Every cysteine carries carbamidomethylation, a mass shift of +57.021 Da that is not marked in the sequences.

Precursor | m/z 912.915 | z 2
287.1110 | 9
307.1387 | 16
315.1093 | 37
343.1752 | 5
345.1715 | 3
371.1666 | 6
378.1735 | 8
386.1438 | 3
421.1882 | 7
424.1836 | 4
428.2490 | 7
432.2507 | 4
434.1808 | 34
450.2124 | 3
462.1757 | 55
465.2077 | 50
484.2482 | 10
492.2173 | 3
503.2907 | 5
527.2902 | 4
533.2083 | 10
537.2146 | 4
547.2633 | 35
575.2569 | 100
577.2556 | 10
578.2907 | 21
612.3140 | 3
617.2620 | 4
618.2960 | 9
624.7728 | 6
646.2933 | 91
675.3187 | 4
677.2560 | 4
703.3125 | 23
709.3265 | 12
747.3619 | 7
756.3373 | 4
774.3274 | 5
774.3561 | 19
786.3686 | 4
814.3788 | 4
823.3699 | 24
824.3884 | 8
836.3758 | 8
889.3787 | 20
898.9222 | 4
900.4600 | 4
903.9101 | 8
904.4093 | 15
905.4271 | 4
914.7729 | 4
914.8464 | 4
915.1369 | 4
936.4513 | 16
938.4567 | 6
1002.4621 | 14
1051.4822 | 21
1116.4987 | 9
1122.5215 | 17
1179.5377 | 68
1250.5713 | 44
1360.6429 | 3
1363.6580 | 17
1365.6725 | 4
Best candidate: PGCFIAGADINMLSACK (confident)
Modified residues: only the fixed ones
Molecular formula: C77H125N21O24S3
Intensity explained: 84%
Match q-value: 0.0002
Order taken from the database: P1-C3, C16-K17
Peak annotations:
y2 +CK: 307.1387
y3 +A: 378.1735
y4 +S: 465.2077
y5 +L: 578.2907
y6 +M: 709.3265
y7 +N: 823.3699
y8 +I: 936.4513
y9 +D: 1051.4822
y10 +A: 1122.5215
y11 +G: 1179.5377
y12 +A: 1250.5713
y13 +I: 1363.6580
b3 +PGC: 315.1093
b4 +F: 462.1757
b5 +I: 575.2569
b6 +A: 646.2933
b7 +G: 703.3125
b8 +A: 774.3561
b9 +D: 889.3787
b10 +I: 1002.4621
b11 +N: 1116.4987
b13 +ML: 1360.6429
y14-NH3 2+: 747.3619
b8-H2O: 756.3373
a3: 287.1110
a4: 434.1808
a5: 547.2633
a6: 618.2960
a7: 675.3187
parent-H2O 2+: 903.9101
parent-NH3 2+: 904.4093
int CFI: 421.1882

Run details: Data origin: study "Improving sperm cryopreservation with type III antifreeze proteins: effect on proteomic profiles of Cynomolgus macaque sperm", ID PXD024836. The sample: organism: Macaca fascicularis; material: sperm. The digestion used trypsin. The spectra were recorded on timsTOF Pro.